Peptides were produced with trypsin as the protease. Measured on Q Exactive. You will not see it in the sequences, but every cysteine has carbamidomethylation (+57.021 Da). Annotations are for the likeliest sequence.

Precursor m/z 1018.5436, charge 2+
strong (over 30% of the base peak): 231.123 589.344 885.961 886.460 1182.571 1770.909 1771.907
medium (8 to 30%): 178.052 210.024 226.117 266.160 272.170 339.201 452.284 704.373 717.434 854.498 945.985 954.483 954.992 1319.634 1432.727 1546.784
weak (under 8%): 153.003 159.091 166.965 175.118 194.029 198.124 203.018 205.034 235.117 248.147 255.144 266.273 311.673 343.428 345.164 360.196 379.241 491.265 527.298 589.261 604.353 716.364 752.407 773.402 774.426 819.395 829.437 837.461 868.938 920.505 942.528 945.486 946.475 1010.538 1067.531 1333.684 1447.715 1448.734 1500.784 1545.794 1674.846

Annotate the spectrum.
y1 +R: 175.118
y2 +P: 272.170
y5 +GFL: 589.344
y6 +D: 704.373
y7 +D: 819.395
y10 +YSI: 1182.571
y11 +H: 1319.634
y12 +L: 1432.727
y13 +L: 1545.794
y13++: 773.402
y15 +PQ: 1770.909
y15++: 885.961
y16++ +H: 954.483
b2 +KH: 266.160
b4 +PQ: 491.265
b5 +L: 604.353
b6 +L: 717.434
b7 +H: 854.498
b12: 1447.715
y2-NH3: 255.144
y16-H2O++: 945.486
y16-NH3++: 945.985
b2-H2O: 248.147
b7-NH3: 837.461
int PQ-CO: 198.124
int PQ: 226.117
int HP: 235.117
int PQL: 339.201
int PQLL: 452.284
int LLHY: 527.298
int PQLLHY: 752.407
y15++ isotope: 886.460
y13 isotope: 1546.784
y15 isotope: 1771.907

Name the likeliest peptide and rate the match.
1. KHPQLLHYSIDDGFLPR, 99%